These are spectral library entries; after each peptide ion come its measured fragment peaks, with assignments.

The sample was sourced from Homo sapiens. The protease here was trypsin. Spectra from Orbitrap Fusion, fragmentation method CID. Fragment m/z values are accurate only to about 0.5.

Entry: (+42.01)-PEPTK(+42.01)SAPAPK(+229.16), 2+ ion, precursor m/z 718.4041
339.23 11
376.44 4
426.27 4
473.39 35 y2
477.24 7
479.28 9
484.12 3
544.46 4 y3
559.15 2
560.43 5
569.36 74
570.27 5
593.31 3
611.28 3
616.87 2
619.18 3
634.49 5
635.84 5
637.32 25 b5
640.23 2
641.45 100 y4
647.09 3
658.36 2
659.42 3
661.13 4
664.57 9
669.51 6
671.42 3
673.91 3
682.13 3
683.38 4
685.23 5
686.45 28
688.05 4
690.27 2
691.27 2
694.95 3
696.37 7 a6
697.28 8
698.41 4
700.46 22
701.76 5
702.54 7
703.78 3
704.56 3
706.25 13 b6-H2O
707.32 5
709.50 15 parent-H2O++
712.33 5
760.91 3
761.96 3
776.13 3
777.31 50 b7-H2O
778.33 6
780.94 3
785.50 10
795.36 15 b7
799.48 19 y6
811.86 4
823.57 4
835.50 4
950.91 43
960.06 3
963.40 5 b9
P(correct): 99%

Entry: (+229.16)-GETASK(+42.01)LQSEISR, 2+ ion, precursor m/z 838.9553
287.22 4 b1
375.29 10 y3
388.22 6 a2
416.24 20 b2
517.30 14 b3
560.25 4 a4
586.93 7
588.17 16 b4
591.29 12 y5
657.16 5 b5-H2O
659.41 4
674.24 9
675.24 12 b5
692.57 12
702.22 5 y6-NH3
719.33 14 y6
731.46 4
767.16 5
785.09 8
790.05 8
798.90 12
800.69 5
801.66 8
803.11 10
804.15 5
805.76 10
806.75 20
807.71 14
808.56 7
811.74 9
814.64 8
815.43 5
816.94 46
817.92 11
818.58 5
819.90 100
821.37 29
822.50 16
823.29 5
824.09 15
826.22 6
827.33 23 b6-H2O
829.07 5
829.90 63 parent-H2O++
831.07 4
832.34 9 y7
845.36 18 b6
958.64 35 b7
1002.46 8 y8
1086.55 18 b8
1089.57 21 y9
1160.57 12 y10
1261.62 23 y11
1284.74 5 b10-H2O
1302.66 17 b10
1390.79 4 y12
1415.83 6 b11
1447.77 9
1502.82 8 b12
1518.87 11
1519.82 23
1520.86 12
1521.81 16
1522.87 16
P(correct): 99%

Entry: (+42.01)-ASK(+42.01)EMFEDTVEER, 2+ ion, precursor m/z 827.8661
304.13 6 y2
376.28 6
387.17 3
415.24 3 y3-H2O
433.20 24 y3
500.16 10 b4
501.20 3 b4 M+1
504.44 5
532.24 7 y4
603.33 4 a5
620.25 3
631.29 9 b5
633.27 6 y5
702.70 3
707.54 4
716.36 3
727.62 5
748.21 21 y6
749.40 4 y6 M+1
756.77 21
762.33 4
767.21 6
769.81 21
771.34 23 y12++
774.03 4
774.98 7
778.67 100 b6
787.71 10
792.11 7
794.59 3
796.05 8
797.99 4
800.96 4
804.36 6
805.36 6
806.05 4
806.90 5
809.12 4
809.95 11
810.99 5
811.97 9
814.52 6
816.08 9
818.70 18 parent-H2O++
838.99 4
842.91 3
865.04 14
877.31 10 y7
886.79 3
899.83 3
902.60 16
903.31 7
904.32 4
907.33 8 b7
915.70 7
916.52 4
935.84 24
940.46 10
978.40 14
1024.47 10 y8
1123.41 5 b9
1155.55 9 y9
1204.58 22 b10-H2O
1222.53 9 b10
P(correct): 99%